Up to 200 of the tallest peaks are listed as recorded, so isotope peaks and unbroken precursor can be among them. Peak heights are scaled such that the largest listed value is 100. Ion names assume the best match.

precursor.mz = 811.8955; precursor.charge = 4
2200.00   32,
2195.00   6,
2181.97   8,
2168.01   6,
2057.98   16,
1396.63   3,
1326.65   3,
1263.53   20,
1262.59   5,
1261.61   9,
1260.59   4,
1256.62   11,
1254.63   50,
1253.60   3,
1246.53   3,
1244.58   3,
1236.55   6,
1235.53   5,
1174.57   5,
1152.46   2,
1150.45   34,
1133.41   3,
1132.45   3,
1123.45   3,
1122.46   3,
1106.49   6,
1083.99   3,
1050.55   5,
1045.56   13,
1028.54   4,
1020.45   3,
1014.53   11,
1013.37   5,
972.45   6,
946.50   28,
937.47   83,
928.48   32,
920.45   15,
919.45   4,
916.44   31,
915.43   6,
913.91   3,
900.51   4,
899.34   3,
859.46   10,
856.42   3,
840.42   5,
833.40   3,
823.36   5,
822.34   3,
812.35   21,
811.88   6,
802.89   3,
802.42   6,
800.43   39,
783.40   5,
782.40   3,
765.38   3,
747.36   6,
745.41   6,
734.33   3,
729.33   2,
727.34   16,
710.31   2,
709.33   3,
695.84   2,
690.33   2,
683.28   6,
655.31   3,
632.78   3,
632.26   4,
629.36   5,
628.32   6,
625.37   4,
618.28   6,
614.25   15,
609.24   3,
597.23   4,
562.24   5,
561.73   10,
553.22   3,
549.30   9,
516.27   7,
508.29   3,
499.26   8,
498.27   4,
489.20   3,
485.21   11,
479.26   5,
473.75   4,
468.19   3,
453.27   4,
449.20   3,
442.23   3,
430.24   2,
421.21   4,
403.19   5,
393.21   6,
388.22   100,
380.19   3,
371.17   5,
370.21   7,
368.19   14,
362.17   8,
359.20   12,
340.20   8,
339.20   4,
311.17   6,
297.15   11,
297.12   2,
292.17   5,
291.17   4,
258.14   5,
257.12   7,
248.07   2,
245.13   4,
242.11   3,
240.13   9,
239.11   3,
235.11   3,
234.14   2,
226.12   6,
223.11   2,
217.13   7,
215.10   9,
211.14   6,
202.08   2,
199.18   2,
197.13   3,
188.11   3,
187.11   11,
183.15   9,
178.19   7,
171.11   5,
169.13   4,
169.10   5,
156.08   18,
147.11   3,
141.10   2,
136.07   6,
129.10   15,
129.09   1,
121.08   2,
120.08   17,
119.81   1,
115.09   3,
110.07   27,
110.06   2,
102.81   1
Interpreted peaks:
156.08: y1
257.12: y2
371.17: y3
485.21: y4
614.25: y5
727.34: y6
840.42: y7
937.47: y8
1050.55: y9
856.42: y15(2+)
913.91: y16(2+)
2200.00: y19
171.11: b2
258.14: b3
421.21: b4
549.30: b5
859.46: b8
430.24: b8(2+)
946.50: b9
473.75: b9(2+)
1045.56: b10
972.45: b18(2+)
2195.00: b20
239.11: y2-H2O
468.19: y4-NH3
710.31: y6-NH3
919.45: y8-H2O
920.45: y8-NH3
2181.97: y19-H2O
240.13: b3-H2O
403.19: b4-H2O
928.48: b9-H2O
1028.54: b10-NH3
393.21: a4
169.10: int SV-H2O
169.13: int PV-CO
183.15: int LP-CO
187.11: int SV
197.13: int PV
202.08: int NS
211.14: int LP
217.13: int PF-CO
245.13: int PF
292.17: int YK
311.17: int PVN
453.27: int PLLE
489.20: int PFED
683.28: int PFEDGH
110.07: imm. H
120.08: imm. F
136.07: imm. Y
121.08: imm. F 13C
188.11: int SV 13C
Sequence: LGSYKPVNSVPFEDGHTDNHLPLLENNTH
Match probability: 0.99
Close rivals: n/a
Formula: C143H214N40O47 | Theoretical neutral mass: 3243.5585 Da | Error: -1.7 ppm | Matched intensity: 42% | Cleavages seen: 19 of 28 | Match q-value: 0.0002 | Order not shown by the fragments: L1-G2, P6-N8, P11-E13, G15-D18, N19-H20

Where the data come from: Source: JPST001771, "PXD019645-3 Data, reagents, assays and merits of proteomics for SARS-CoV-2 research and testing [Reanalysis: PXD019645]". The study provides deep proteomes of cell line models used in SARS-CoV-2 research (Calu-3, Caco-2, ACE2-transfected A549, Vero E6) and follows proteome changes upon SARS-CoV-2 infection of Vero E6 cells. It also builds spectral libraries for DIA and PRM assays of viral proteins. The sample: material: cells. Proteins were digested with trypsin. The instrument in this experiment was Orbitrap Fusion Lumos.